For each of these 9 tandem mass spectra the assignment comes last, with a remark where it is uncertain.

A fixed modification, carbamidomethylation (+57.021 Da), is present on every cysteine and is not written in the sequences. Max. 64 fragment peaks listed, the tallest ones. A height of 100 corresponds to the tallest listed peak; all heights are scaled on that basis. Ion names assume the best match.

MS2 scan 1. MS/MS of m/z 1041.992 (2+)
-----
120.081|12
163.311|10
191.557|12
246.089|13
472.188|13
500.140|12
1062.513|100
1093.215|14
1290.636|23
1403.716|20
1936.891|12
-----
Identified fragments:
ion	m/z
y9	1062.513
y11	1290.636
y12	1403.716
b2	246.089
b17	1936.891
int. PDMQ	472.188
immonium F	120.081
Ranking:
1) NMFTDAIEVPDMQELTTK: probable

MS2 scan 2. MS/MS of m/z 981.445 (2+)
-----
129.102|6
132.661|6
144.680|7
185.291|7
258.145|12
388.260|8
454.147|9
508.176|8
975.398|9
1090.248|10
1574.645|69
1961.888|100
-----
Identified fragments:
ion	m/z
y3	388.260
b9	975.398
b14	1574.645
y1-H2O	129.102
y2-NH3	258.145
precursor	1961.888
Ranking:
1) SRGNNESETFSYSDLQK: possible

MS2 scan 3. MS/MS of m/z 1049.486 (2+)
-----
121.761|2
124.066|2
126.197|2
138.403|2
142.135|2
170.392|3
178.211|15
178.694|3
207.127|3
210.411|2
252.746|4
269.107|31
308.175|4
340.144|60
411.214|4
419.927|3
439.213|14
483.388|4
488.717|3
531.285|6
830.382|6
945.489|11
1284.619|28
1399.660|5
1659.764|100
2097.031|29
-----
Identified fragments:
ion	m/z
y4	531.285
y11	1284.619
y14	1659.764
y14²⁺	830.382
b2	269.107
b3	340.144
b4	439.213
Ranking:
1) MHAVPYDSHDVLSDENLR: probable

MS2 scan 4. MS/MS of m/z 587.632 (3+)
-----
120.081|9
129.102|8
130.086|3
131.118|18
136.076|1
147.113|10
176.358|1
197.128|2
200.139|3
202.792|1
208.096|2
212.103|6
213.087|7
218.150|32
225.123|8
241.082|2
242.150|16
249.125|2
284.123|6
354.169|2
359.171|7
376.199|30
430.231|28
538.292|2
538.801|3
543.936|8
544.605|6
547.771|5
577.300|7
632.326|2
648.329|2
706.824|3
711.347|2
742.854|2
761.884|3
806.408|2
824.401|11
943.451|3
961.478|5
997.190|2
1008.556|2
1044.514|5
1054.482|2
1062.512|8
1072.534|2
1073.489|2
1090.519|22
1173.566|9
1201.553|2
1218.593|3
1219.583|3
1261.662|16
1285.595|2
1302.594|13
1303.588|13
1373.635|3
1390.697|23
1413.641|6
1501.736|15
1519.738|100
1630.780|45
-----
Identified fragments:
ion	m/z
y1	147.113
y2	218.150
y4	430.231
y5	577.300
y6	648.329
y8	806.408
y10²⁺	538.292
y12	1261.662
y13	1390.697
y14	1519.738
y15²⁺	824.401
b2	242.150
y1-H2O	129.102
y1-NH3	130.086
y2-H2O	200.139
y14-H2O	1501.736
y15-NH3	1630.780
b2-NH3	225.123
b3-NH3	354.169
int. PD	213.087
int. PDA	284.123
immonium F	120.081
Ranking:
1) LQEEADRLGTAFPDAK: confident

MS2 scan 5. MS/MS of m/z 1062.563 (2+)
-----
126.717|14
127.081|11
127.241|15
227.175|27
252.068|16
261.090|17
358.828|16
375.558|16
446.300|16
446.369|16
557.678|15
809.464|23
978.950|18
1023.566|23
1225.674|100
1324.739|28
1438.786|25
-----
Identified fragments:
ion	m/z
y7	809.464
y9	1023.566
y11	1225.674
y12	1324.739
y13	1438.786
b2	227.175
Ranking:
1) ILMEAQNVMALTHVDTPLK: probable

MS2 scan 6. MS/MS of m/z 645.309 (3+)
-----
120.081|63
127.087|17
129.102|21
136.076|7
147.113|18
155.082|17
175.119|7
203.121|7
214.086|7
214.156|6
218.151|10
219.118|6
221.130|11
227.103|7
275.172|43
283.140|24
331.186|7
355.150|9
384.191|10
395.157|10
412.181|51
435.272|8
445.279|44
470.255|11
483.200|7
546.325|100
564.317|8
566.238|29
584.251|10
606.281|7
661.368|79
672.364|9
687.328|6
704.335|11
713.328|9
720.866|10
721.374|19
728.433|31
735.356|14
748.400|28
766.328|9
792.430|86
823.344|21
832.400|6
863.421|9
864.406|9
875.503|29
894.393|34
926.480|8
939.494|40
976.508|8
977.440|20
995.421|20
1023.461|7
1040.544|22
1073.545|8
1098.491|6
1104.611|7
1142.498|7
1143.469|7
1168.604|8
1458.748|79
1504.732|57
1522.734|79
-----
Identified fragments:
ion	m/z
y1	147.113
y2	218.151
y3	275.172
y5	445.279
y6	546.325
y8	792.430
y9	939.494
y9²⁺	470.255
y10	1040.544
y12	1168.604
y15	1522.734
b2	155.082
b3	283.140
b4	412.181
b6	606.281
b7	766.328
b8	823.344
b9	894.393
b10	995.421
b11	1142.498
y1-H2O	129.102
y8-CH4SO	728.433
y9-CH4SO	875.503
y12-CH4SO	1104.611
y14-H2O²⁺	704.335
y15-CH4SO	1458.748
y15-H2O	1504.732
b4-NH3	395.157
a2	127.087
a4	384.191
int. EP	227.103
int. PPCGA	483.200
int. PPCGAT	584.251
immonium F	120.081
Ranking:
1) GPQEPPCGATFM[+15.9949]VTGLGAK: confident

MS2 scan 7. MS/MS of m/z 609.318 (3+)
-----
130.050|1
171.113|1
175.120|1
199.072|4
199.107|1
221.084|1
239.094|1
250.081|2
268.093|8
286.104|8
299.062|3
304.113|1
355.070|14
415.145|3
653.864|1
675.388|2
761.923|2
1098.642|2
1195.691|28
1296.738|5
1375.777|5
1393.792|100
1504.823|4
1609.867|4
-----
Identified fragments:
ion	m/z
y1	175.120
y11	1098.642
y12	1195.691
y13	1296.738
y14	1393.792
y15²⁺	761.923
y16	1609.867
b1	130.050
b3	304.113
y14-H2O	1375.777
y15-H2O	1504.823
b2-H2O	199.072
b3-H2O	286.104
b4-H2O	415.145
int. AV	171.113
int. PT	199.107
Ranking:
1) [+42.0106]-SSSEPTPAAAVSVRPATR: probable

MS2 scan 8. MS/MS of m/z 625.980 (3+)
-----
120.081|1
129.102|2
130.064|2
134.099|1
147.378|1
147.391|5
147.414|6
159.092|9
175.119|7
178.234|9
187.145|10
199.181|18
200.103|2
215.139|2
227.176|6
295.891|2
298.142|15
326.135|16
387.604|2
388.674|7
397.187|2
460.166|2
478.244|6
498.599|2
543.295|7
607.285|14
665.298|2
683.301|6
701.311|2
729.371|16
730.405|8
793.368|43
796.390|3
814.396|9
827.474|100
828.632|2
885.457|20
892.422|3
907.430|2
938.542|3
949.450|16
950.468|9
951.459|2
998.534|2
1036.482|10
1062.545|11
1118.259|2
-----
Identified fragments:
ion	m/z
y1	175.119
y4	478.244
y5	607.285
y6	793.368
y6²⁺	397.187
y8	949.450
y9	1062.545
b2	227.176
b9	814.396
y6-CH4SO	729.371
y6-NH3²⁺	388.674
y8-CH4SO	885.457
b9-H2O	796.390
a2	199.181
immonium W	159.092
Ranking:
1) LISAGEDGALGVWEM[+15.9949]GVR: probable

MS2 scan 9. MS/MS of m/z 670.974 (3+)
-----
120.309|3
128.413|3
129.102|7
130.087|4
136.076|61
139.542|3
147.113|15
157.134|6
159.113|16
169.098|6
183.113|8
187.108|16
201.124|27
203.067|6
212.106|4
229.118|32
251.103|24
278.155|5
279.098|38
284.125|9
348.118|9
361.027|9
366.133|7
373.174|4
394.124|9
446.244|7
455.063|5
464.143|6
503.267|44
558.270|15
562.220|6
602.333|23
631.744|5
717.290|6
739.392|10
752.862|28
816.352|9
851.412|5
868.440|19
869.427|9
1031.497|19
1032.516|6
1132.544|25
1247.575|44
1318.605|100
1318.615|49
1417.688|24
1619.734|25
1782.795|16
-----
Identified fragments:
ion	m/z
y1	147.113
y2	278.155
y4	446.244
y5	503.267
y6	602.333
y7	739.392
y8	868.440
y9	1031.497
y10	1132.544
y11	1247.575
y12	1318.605
y13	1417.688
y14²⁺	752.862
y15	1619.734
y16	1782.795
b2	229.118
y1-H2O	129.102
y1-NH3	130.087
y8-NH3	851.412
y10-NH3²⁺	558.270
a2	201.124
int. SV-CO	159.113
int. PA	169.098
int. SV	187.108
int. DS	203.067
int. DY-CO	251.103
int. DY	279.098
int. YDS-H2O	348.118
int. YDS	366.133
int. DSVA	373.174
int. DYD	394.124
immonium Y	136.076
Ranking:
1) LDYDSVADTYEHVGPAMK: confident

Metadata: The study's record names Spodoptera frugiperda and Trichoplusia ni. The protein sample was treated with trypsin for digestion. The peak lists were processed by MaxQuant, which moves fragments of known charge to their 1+ m/z.